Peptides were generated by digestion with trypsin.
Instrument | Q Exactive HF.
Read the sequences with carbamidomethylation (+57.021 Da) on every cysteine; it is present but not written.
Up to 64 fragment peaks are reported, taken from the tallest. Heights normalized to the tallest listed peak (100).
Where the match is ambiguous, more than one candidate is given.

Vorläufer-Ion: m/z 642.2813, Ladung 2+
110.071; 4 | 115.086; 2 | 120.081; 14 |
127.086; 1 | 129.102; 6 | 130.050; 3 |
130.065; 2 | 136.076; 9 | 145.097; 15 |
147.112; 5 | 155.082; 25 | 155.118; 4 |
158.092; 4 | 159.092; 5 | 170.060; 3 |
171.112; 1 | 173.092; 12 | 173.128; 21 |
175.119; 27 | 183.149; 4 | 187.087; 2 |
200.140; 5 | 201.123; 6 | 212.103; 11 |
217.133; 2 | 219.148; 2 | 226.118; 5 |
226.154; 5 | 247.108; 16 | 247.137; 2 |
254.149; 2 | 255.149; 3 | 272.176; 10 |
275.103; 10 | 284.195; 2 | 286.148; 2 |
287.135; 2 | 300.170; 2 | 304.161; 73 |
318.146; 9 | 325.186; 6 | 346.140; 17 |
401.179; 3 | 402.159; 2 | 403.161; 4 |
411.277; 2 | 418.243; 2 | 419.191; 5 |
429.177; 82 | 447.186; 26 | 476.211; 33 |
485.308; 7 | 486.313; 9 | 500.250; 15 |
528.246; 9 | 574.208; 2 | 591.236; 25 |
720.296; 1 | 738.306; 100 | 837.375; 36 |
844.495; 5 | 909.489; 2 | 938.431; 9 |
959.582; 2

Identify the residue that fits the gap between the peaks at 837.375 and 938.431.
For a gap of 101.056, the match is threonine (T), with residue mass 101.048.

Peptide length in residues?
Number of residues: 11.

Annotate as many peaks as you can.
ion	m/z
y1 +R	175.12
y2 +E	304.16
y3 +D	419.19
y4 +G	476.21
y5 +D	591.24
y6 +F	738.31
y7 +V	837.38
y8 +T	938.43
b2 +[Gln->pyro-Glu]-QY	275.10
b3 +A	346.14
b4 +T	447.19
y1-NH3	158.09
y2-H2O	286.15
y2-NH3	287.14
y3-H2O	401.18
y3-NH3	402.16
y5-NH3	574.21
y6-H2O	720.30
b4-H2O	429.18
b5-H2O	528.25
a2	247.11
a3	318.15
internal AT-CO	145.10
internal AT-H2O	155.08
internal AT	173.09
internal TV-CO	173.13
internal TV	201.12
immonium F	120.08
immonium Y	136.08

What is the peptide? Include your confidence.
  [Gln->pyro-Glu]-QYATVFDGDER (0.99)

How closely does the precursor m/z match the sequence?
Theoretical m/z 642.2806; mass error +1.1 ppm.

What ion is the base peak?
The identity of the m/z 738.306 peak is y6: the last 6 residues (FDGDER), charge 1+.

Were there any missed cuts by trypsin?
There are none.

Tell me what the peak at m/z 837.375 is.
The signal at m/z 837.375 corresponds to y7, namely the last 7 residues (VFDGDER), charge 1+.